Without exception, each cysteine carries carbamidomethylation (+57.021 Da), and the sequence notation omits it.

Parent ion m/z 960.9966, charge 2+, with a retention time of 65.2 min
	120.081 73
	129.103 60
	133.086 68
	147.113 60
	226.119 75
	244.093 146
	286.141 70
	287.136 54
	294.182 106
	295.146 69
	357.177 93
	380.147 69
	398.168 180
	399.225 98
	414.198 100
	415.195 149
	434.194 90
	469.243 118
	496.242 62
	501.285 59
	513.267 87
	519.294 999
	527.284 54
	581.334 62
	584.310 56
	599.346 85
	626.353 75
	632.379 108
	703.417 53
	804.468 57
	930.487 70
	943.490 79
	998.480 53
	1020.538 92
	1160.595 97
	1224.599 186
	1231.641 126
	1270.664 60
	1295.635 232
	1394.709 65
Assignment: IGLDQVAGM[+15.9949]SETALPGAFK, confident, 99%
Error: +6.4 ppm
Explained intensity: 67%
Protein: Myosin-9 (MYH9, P35579)
Protein's organism: Homo sapiens
What each peak is: 120.08 = F immonium, 129.10 = y1-18, 147.11 = y1, 226.12 = internal PGA, 244.09 = internal DQ, 286.14 = internal GLD, 294.18 = y2, 357.18 = internal LDQ, 399.23 = b4, 414.20 = internal GLDQ, 519.29 = y5, 527.28 = b5, 626.35 = b6, 632.38 = y6, 703.42 = y7, 804.47 = y8, 1020.54 = y10, 1160.60 = y12-64, 1224.60 = y12, 1231.64 = y13-64, 1295.64 = y13, 1394.71 = y14

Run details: Source species: Homo sapiens. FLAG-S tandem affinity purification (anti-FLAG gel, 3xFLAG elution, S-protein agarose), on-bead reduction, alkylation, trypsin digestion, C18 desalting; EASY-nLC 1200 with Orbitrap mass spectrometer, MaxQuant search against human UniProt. Sample conditions: strain: SK-MEL-103; material: cells; treatment: bait: FLAG-S-NRAS Q61R; extract: tandem affinity purification (anti-FLAG then S-protein). Digestion enzyme: trypsin. Which instrument and fragmentation? Q Exactive and HCD.